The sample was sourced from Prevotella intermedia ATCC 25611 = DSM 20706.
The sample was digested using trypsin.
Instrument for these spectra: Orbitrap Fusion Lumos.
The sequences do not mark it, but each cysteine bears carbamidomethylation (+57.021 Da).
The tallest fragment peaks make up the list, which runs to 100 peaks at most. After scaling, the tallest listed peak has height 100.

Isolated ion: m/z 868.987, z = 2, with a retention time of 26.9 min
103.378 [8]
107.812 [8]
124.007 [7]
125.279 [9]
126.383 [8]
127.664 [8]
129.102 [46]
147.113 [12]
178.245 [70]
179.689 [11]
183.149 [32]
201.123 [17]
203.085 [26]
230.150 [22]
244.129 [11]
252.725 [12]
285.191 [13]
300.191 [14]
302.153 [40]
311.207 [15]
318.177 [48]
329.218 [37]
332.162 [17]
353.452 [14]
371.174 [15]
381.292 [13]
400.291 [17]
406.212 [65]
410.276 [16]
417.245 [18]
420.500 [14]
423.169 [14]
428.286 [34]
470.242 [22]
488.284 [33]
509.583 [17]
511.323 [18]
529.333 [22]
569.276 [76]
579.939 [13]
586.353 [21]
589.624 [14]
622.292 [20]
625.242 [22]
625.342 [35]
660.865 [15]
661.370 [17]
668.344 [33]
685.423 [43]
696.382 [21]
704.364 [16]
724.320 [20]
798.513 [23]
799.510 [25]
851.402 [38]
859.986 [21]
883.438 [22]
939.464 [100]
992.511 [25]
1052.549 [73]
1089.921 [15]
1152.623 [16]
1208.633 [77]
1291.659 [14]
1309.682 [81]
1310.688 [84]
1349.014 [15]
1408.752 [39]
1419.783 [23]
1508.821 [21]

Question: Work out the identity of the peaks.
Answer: 147.113 [y1], 318.177 [y3], 417.245 [y4], 488.284 [y5], 625.342 [y6], 696.382 [y7], 939.464 [y10], 1052.549 [y11], 1208.633 [y13], 1309.682 [y14], 1408.752 [y15], 230.150 [b2], 329.218 [b3], 428.286 [b4], 529.333 [b5], 586.353 [b6], 685.423 [b7], 798.513 [b8], 660.865 [b14^2], 1419.783 [b15], 129.102 [y1-18], 244.129 [y2-17], 311.207 [b3-18], 410.276 [b4-18], 511.323 [b5-18], 400.291 [a4], 859.986 [parent-18^2], 201.123 [internal-TV], 300.191 [internal-TVV], 661.370 [b14^2 isotope], 1310.688 [y14 isotope]

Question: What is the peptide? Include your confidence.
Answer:
* KTVVTGVIGADAHAVGNK | 99%

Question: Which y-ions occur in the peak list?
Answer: y1, y3, y4, y5, y6, y7, y10, y11, y13, y14 and y15.

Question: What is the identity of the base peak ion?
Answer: Assignment for m/z 939.464: y10, i.e. the last 10 residues (GADAHAVGNK), charge 1+.

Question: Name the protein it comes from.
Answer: Glutamate mutase sigma subunit (glmS, A0A0H5B3J6), residues 4 to 21.